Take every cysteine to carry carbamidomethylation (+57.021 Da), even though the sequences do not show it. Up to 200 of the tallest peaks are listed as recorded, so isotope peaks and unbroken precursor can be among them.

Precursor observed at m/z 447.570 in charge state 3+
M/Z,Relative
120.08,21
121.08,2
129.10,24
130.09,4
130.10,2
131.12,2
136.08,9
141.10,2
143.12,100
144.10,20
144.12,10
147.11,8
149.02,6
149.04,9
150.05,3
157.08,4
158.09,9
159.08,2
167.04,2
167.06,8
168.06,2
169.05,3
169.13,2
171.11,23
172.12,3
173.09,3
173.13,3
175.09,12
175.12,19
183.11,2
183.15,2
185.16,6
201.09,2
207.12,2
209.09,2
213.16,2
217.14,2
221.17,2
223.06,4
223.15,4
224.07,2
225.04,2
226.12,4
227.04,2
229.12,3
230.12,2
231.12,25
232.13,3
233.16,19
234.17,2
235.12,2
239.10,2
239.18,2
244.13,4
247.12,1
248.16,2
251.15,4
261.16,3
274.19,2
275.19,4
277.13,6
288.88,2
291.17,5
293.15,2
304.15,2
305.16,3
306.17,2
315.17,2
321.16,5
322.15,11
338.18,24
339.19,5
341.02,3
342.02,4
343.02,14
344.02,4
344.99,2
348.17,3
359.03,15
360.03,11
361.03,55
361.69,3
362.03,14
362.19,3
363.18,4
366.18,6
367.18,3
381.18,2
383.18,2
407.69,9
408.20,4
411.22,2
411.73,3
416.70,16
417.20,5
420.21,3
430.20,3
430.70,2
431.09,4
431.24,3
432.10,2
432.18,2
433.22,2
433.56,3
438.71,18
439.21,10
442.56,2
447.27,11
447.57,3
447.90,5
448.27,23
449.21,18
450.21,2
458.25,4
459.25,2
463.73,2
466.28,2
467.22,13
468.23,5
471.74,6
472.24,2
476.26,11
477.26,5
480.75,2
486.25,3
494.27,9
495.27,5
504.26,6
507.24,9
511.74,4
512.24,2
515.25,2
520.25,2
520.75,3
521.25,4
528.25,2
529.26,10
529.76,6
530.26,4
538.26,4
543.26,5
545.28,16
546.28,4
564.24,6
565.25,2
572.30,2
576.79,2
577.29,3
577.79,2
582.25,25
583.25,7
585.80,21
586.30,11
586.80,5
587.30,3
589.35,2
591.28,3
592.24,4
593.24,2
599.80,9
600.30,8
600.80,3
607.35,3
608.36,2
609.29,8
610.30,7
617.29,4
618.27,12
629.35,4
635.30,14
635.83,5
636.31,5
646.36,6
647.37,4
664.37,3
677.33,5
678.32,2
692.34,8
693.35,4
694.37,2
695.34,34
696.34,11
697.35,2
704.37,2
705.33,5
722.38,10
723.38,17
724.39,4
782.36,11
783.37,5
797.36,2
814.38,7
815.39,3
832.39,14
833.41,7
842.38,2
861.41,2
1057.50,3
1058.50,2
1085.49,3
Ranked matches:
* AVID[-18.0106]KHIDEYR | uncertain
* AVIDKHID[-18.0106]EYR | outside chance
Peak assignments for the first candidate:
  136.08 imm. Y
  143.12 a2
  144.12 a2 isotope
  158.09 y1-17
  171.11 b2
  172.12 b2 isotope
  175.12 y1
  185.16 VI-28 internal
  213.16 VI internal
  223.15 HI-28 internal
  226.12 D[-18.0106]K internal
  229.12 ID internal
  251.15 HI internal
  315.17 b6-17(2+)
  321.16 y2-17
  338.18 y2
  363.18 D[-18.0106]KH internal
  366.18 HID internal
  367.18 HID internal isotope
  407.69 y6-18(2+)
  408.20 y6-18(2+) isotope
  416.70 y6(2+)
  417.20 y6(2+) isotope
  447.57 p(3+)
  449.21 y3-18
  450.21 y3-18 isotope
  467.22 y3
  468.23 y3 isotope
  471.74 y7-18(2+)
  472.24 y7-18(2+) isotope
  476.26 ID[-18.0106]KH internal
  477.26 ID[-18.0106]KH internal isotope
  480.75 y7(2+)
  494.27 KHID internal
  495.27 KHID internal isotope
  520.25 y8-18(2+)
  520.75 y8-17(2+)
  529.26 y8(2+)
  529.76 y8(2+) isotope
  530.26 y8(2+) 2nd isotope
  564.24 y4-18
  565.25 y4-18 isotope
  576.79 y9-18(2+)
  577.29 y9-17(2+)
  577.79 y9-17(2+) isotope
  582.25 y4
  583.25 y4 isotope
  585.80 y9(2+)
  586.30 y9(2+) isotope
  586.80 y9(2+) 2nd isotope
  587.30 y9(2+) 3rd isotope
  646.36 b6
  647.37 b6 isotope
  677.33 y5-18
  678.32 y5-18 isotope
  695.34 y5
  696.34 y5 isotope
  697.35 y5 2nd isotope
  814.38 y6-18
  815.39 y6-18 isotope
  832.39 y6
  1057.50 y8
  1058.50 y8 isotope

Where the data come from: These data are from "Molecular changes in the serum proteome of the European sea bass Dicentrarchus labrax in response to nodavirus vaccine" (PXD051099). The sample material stems from Dicentrarchus labrax. Sample details: material: blood serum. Protease: trypsin. Instrument used: Orbitrap Exploris 480.